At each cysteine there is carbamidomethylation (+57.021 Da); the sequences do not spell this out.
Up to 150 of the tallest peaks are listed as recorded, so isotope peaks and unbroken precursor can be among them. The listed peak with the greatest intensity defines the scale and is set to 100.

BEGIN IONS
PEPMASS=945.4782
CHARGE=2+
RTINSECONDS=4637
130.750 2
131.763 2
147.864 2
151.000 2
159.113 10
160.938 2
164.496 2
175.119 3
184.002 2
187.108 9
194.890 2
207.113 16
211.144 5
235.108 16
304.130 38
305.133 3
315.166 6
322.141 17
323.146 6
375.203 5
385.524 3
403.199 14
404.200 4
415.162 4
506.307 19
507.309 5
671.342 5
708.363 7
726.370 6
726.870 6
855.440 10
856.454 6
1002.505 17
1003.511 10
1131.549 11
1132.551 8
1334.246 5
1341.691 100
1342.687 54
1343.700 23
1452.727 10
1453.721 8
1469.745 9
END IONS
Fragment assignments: 175.119 = y1 | 506.307 = y4 | 708.363 = y6 | 855.440 = y7 | 1002.505 = y8 | 1131.549 = y9 | 1341.691 = y11 | 671.342 = y11(2+) | 1469.745 = y12 | 235.108 = b2 | 322.141 = b3 | 1452.727 = y12-17 | 726.370 = y12-18(2+) | 304.130 = b3-18 | 403.199 = b4-18 | 207.113 = a2 | 159.113 = internal SV-28 | 187.108 = internal SV | 211.144 = internal PL | 315.166 = internal SVQ | 305.133 = b3-18 13C | 323.146 = b3 13C | 404.200 = b4-18 13C | 507.309 = y4 13C | 726.870 = y12-18(2+) 13C | 1003.511 = y8 13C | 1132.551 = y9 13C | 1342.687 = y11 13C | 1343.700 = y11 13C2 | 1453.721 = y12-17 13C
Assignment: SFSVQPLEFFSDFALR [99%]
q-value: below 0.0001; Protein match: Small ribosomal subunit protein uS10m (RSM10, Q4IJK2); Protein positions: 78-93; Taxon: Gibberella zeae; Observed mass: 1888.942 Da; Residues the ladder does not order: S1-F2, P6-L7, S11-D12, F13-L15

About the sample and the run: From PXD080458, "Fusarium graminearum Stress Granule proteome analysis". The sample was taken from Fusarium graminearum. The study characterises heat shock-induced stress granule-like structures in the wheat pathogen Fusarium graminearum, using purification followed by RNA-seq and proteomics. Proteins in the stress granule-enriched fraction were compared with whole-cell lysate under heat shock to find putative stress granule components, such as the mRNA export factor FgYra1. Recorded for this sample: extract: stress granule-enriched fraction. Proteolysis was carried out with trypsin. Acquisition was done on Q Exactive.